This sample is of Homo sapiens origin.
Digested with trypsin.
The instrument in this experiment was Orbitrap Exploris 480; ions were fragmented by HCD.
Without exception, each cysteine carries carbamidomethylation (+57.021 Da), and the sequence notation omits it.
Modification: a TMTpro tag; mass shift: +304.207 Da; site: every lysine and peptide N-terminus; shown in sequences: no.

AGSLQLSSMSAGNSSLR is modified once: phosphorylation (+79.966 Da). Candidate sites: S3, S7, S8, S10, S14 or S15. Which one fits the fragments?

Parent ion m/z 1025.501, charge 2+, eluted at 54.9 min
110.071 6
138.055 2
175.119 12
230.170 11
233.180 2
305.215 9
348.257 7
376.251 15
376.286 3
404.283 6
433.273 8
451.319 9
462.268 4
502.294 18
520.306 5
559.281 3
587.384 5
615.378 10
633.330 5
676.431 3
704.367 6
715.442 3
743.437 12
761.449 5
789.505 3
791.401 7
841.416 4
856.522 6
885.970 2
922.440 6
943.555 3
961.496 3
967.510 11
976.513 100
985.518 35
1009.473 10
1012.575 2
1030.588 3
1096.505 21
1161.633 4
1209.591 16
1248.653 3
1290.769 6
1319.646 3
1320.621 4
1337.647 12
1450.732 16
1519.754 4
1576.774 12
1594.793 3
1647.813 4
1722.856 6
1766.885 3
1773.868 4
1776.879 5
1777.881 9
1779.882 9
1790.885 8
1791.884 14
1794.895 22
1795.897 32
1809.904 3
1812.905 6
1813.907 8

The modification is assigned to S3: AGS(ph)LQLSSMSAGNSSLR. The ions y11 at 1096.505, y12 at 1209.591 and y14 at 1450.732 fit S3 and not S7. When tested against y11 at 1096.505, y12 at 1209.591 and y14 at 1450.732, the placement at S3 holds and the placement at S8 does not. y11 at 1096.505, y12 at 1209.591 and y14 at 1450.732 can be matched with the modification on S3, but not with it on S10.

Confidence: confident
Annotation:
175.12,y1
305.22,intact tag
348.26,a1
376.25,b1
433.27,b2
462.27,y4
502.29,b3-H3PO4
559.28,y5-NH3
615.38,b4-H3PO4
633.33,y6
704.37,y7
743.44,b5-H3PO4
791.40,y8
841.42,b5
856.52,b6-H3PO4
922.44,y9
943.56,b7-H3PO4
976.51,precursor-H3PO4++
1009.47,y10
1030.59,b8-H3PO4
1096.51,y11
1161.63,b9-H3PO4
1209.59,y12
1248.65,b10-H3PO4
1319.65,y13-H2O
1320.62,y13-NH3
1337.65,y13
1450.73,y14
1519.75,y15-H3PO4
1576.77,y16-H3PO4